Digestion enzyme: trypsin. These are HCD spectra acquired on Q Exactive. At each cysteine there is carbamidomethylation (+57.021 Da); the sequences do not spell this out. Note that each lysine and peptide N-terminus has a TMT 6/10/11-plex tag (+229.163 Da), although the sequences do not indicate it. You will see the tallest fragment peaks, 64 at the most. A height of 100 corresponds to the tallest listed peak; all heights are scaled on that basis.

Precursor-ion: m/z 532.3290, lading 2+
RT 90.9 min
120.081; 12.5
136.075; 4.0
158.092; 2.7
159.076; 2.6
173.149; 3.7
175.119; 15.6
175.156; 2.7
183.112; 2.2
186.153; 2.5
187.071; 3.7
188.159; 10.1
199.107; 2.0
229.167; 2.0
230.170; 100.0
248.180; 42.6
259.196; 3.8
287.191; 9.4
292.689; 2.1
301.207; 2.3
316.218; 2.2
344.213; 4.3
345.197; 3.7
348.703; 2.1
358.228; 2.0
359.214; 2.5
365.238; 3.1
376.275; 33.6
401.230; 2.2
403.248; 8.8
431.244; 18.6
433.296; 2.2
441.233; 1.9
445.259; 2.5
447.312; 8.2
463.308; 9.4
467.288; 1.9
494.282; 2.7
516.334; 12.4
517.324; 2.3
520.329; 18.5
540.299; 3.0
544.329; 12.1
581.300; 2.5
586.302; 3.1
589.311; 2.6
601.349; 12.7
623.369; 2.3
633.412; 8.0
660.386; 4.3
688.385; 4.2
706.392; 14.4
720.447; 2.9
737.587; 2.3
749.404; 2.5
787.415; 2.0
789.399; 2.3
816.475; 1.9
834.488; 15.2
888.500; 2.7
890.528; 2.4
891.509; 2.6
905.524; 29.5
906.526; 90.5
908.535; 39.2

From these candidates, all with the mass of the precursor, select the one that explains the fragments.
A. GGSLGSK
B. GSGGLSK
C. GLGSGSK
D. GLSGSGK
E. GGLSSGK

The peptide is GGSLGSK (A).

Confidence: high
Ions assigned:
ion	m/z
cleaved tag	230.170
a1	259.196
b1	287.191
a2	316.218
b2	344.213
y1	376.275
a3	403.248
b3	431.244
y2	463.308
a4	516.334
y3	520.329
b4	544.329
b5	601.349
y4	633.412
a6	660.386
b6	688.385
y5	720.447